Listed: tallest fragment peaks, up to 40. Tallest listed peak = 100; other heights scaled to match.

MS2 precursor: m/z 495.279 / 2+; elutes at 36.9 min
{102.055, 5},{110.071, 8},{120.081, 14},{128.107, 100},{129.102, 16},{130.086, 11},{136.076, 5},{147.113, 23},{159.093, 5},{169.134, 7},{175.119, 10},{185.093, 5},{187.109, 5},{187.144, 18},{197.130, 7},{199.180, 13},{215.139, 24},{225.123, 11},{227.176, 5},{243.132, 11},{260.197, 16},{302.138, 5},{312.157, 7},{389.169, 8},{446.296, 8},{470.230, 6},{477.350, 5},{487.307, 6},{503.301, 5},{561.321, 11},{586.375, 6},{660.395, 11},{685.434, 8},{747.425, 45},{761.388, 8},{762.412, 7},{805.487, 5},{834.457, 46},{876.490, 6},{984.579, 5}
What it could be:
- [Acetyl]-LSSVDSVLK (very high)
Order taken from the database: S6-V7
Assignments:
ion	m/z
y(1) +K	147.113
y(2) +L	260.197
y(4) +SV	446.296
y(5) +D	561.321
y(6) +V	660.395
y(7) +S	747.425
y(8) +S	834.457
b(2) +[Acetyl]-LS	243.132
y(1)-H2O	129.102
y(1)-NH3	130.086
b(2)-H2O	225.123
b(3)-H2O	312.157
a(1)	128.107
a(2)	215.139
SV internal	187.109
SSVD internal	389.169

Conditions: Source species: Homo sapiens. Peptides were produced with trypsin as the protease. The peptide ions were fragmented by HCD.